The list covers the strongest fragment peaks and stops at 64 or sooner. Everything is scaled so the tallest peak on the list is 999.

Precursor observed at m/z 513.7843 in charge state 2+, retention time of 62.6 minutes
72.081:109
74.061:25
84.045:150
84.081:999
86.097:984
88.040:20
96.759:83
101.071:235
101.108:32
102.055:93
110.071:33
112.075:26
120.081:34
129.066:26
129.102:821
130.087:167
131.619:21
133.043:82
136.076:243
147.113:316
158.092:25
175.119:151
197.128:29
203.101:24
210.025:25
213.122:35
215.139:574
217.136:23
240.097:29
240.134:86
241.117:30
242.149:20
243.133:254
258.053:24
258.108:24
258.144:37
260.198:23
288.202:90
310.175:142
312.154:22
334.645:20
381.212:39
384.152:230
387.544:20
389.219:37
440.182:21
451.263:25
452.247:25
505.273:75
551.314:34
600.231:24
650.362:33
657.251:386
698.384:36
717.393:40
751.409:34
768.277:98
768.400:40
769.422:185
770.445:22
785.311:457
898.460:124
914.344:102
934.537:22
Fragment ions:
  84.081 immonium K-17
  129.102 y1-18
  147.113 y1
  136.076 immonium Y
  769.422 y7
  130.087 y1-17
  84.045 immonium E-18
  310.175 y2
  898.460 y8
  72.081 immonium V
  102.055 immonium E
  240.134 b2-18
  505.273 precursor-17(2+)
  717.393 b7
  381.212 y3
  258.144 b2
  389.219 int. AFVA
  698.384 y6
  551.314 y5
  120.081 immonium F
  101.108 a1
  241.117 b2-17
  452.247 y4
  312.154 b3-17
  242.149 int. VAA
Putative peptide: KEAFVAAYK [99%]
PTMs: none | Share of listed intensity explained: 47% | Bond coverage: 8 of 8 | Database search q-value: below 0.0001 | Source protein: 40S ribosomal protein S7 (TRIADDRAFT_63335, B3S2P5) | Position in protein: 168-176 | Stretches of unproven order: none

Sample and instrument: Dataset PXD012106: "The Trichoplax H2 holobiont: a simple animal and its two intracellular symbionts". The sample derives from Trichoplax sp. H2. Proteolysis: trypsin. Acquired on Q Exactive with HCD.